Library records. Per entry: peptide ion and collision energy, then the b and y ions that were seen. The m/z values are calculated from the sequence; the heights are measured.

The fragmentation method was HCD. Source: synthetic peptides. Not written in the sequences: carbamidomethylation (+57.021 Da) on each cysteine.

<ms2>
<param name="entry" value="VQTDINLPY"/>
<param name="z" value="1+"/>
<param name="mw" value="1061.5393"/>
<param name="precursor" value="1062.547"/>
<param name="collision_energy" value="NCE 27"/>
<masses>784.420 557.293 444.209 671.336 279.134 228.134 392.218 329.182 881.473 506.261 835.420</masses>
<heights>100.0 62.4 53.1 48.9 43.5 34.1 8.8 7.5 1.9 1.4 0.4</heights>
<annotation>"b7" "b5" "b4" "b6" "y2" "b2" "y3" "b3" "b8" "y4" "y7"</annotation>
</ms2>

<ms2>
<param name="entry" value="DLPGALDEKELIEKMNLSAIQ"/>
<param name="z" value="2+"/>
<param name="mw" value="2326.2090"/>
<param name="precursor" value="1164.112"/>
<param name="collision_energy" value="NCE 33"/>
<masses>454.230 147.076 260.160 1050.056 841.937 904.492 1034.535 1033.535 229.118 1181.605 1068.521 567.314 1146.619 1091.077 383.193 712.369 898.959 326.171 1294.689 1106.598 1423.731 776.397</masses>
<heights>100.0 63.0 49.0 40.3 37.5 25.0 23.7 23.0 20.4 17.0 16.1 14.2 13.5 13.5 11.3 10.5 9.5 8.2 7.5 6.8 6.6 6.4</heights>
<annotation>"b5" "y1" "y2" "y19^2" "b15^2" "y8" "b19^2" "y9" "b2" "b11" "b10" "b6" "y10" "b20^2" "b4" "b13^2" "b16^2" "b3" "b12" "y20^2" "b13" "y7"</annotation>
</ms2>

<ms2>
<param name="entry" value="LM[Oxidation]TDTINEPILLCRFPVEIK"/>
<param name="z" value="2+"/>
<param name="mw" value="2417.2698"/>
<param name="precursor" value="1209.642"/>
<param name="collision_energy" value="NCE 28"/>
<masses>971.545 1484.866 1080.047 1048.561 1079.583 934.419 585.361 1161.645 1274.729 1136.589 260.197 691.333 477.201 578.249 389.239 261.127 1727.951 1015.526 1029.059 864.479 732.429 1613.908 805.376 888.530 921.021 1257.640 362.174 1370.724 742.937 147.113</masses>
<heights>100.0 81.4 57.0 49.3 44.9 39.4 33.4 29.4 25.9 23.4 20.6 19.1 18.0 17.5 16.9 16.1 15.6 14.9 14.3 12.3 12.2 12.1 11.6 10.2 10.2 5.2 4.5 3.6 3.4 2.7</heights>
<annotation>"y16^2" "y12" "b18^2" "y8" "y18^2" "b8" "y5" "y9" "y10" "b19^2" "y2" "b6" "b4" "b5" "y3" "b2" "y14" "b17^2" "y17^2" "y14^2" "y6" "y13" "b7" "y7" "y15^2" "b11" "b3" "b12" "y12^2" "y1"</annotation>
</ms2>

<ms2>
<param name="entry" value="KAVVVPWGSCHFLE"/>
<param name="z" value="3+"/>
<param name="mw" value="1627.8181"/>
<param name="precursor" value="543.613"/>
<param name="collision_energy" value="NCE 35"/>
<masses>497.345 398.276 148.060 849.356 594.397 299.208 1035.435 545.272 566.748 261.145 611.313 792.334 1132.488 200.139 1084.561 705.302 297.702 390.742 837.498</masses>
<heights>100.0 47.5 38.4 35.8 24.9 14.6 12.2 10.4 8.7 8.1 7.0 6.1 5.1 4.1 3.5 3.4 3.0 2.2 1.7</heights>
<annotation>"b5" "b4" "y1" "y7" "b6" "b3" "y8" "y4" "y9^2" "y2" "b11^2" "y6" "y9" "b2" "b10" "y5" "b6^2" "b7^2" "b8"</annotation>
</ms2>